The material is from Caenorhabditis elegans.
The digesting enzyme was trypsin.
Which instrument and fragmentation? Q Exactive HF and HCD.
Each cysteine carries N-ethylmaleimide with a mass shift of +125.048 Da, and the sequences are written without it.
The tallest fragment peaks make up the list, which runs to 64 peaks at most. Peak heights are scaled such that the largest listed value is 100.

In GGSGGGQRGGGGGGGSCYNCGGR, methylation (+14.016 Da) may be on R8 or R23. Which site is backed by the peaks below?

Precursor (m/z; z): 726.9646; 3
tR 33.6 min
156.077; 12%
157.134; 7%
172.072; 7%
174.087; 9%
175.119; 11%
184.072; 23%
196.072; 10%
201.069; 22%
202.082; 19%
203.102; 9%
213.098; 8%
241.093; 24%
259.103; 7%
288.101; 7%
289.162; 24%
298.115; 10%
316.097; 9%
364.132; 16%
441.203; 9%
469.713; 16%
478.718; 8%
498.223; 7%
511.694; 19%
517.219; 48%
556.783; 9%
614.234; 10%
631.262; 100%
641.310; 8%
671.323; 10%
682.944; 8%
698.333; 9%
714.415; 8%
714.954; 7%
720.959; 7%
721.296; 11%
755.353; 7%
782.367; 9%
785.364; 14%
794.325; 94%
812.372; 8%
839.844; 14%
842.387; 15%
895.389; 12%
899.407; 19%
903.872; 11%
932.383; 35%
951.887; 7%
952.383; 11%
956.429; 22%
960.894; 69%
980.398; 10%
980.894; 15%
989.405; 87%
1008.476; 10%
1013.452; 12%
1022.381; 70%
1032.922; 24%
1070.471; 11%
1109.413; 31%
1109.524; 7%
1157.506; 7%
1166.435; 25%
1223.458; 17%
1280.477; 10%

Site = R8; peptide = GGSGGGQR(+14.02)GGGGGGGSCYNCGGR. ion(s): y5 at 631.262, y6 at 794.325 and y7 at 1022.381 | fits: R8 | does not fit: R23.

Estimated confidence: 0.90
Peak assignments: y1 +R = 175.12 | y3 +GG = 289.16 | y4 +C = 517.22 | y5 +N = 631.26 | y6 +Y = 794.33 | y7 +C = 1022.38 | y7^2 = 511.69 | y8 +S = 1109.41 | y9 +G = 1166.44 | y10 +G = 1223.46 | y11 +G = 1280.48 | y16^2 = 839.84 | y17^2 +Q = 903.87 | y18^2 +G = 932.38 | y19^2 +G = 960.89 | y20^2 +G = 989.41 | y21^2 +S = 1032.92 | b3 +GGS = 202.08 | b4 +G = 259.10 | b8 = 671.32 | b10 +GG = 785.36 | b11 +G = 842.39 | b12 +G = 899.41 | b13 +G = 956.43 | b13^2 = 478.72 | b14 +G = 1013.45 | b15 +G = 1070.47 | b16 +S = 1157.51 | y5-17 = 614.23 | y19-18^2 = 951.89 | y19-17^2 = 952.38 | y20-18^2 = 980.40 | y20-17^2 = 980.89 | b3-18 = 184.07 | b4-18 = 241.09 | b5-18 = 298.12 | b12-18^2 = 441.20 | b13-18^2 = 469.71 | b14-18^2 = 498.22 | a3 = 174.09 | precursor-18^3 = 720.96 | precursor-17^3 = 721.30 | internal GGG = 172.07 | internal SC-28 = 288.10 | internal SC = 316.10